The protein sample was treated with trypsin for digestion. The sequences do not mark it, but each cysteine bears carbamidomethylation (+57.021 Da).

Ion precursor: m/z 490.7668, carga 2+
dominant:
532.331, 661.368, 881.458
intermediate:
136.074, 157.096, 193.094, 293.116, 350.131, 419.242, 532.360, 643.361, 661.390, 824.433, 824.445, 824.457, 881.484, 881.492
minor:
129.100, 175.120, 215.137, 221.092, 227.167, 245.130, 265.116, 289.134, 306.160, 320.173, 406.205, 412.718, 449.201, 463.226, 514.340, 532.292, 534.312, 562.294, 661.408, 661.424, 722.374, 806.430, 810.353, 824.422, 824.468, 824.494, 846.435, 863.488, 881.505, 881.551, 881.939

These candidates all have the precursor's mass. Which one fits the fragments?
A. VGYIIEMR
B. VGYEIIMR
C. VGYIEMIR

VGYEIIMR, candidate B. b and y ions matched to peaks: 7 for A, 11 for B and 8 for C.

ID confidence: 0.99
Assigned peaks: 175.120 [y1+], 306.160 [y2+], 419.242 [y3+], 532.331 [y4+], 661.368 [y5+], 824.433 [y6+], 412.718 [y6++], 881.458 [y7+], 157.096 [b2+], 449.201 [b4+], 562.294 [b5+], 289.134 [y2-NH3+], 643.361 [y5-H2O+], 806.430 [y6-H2O+], 129.100 [a2+], 221.092 [internal-GY], 245.130 [internal-IM], 136.074 [imm Y]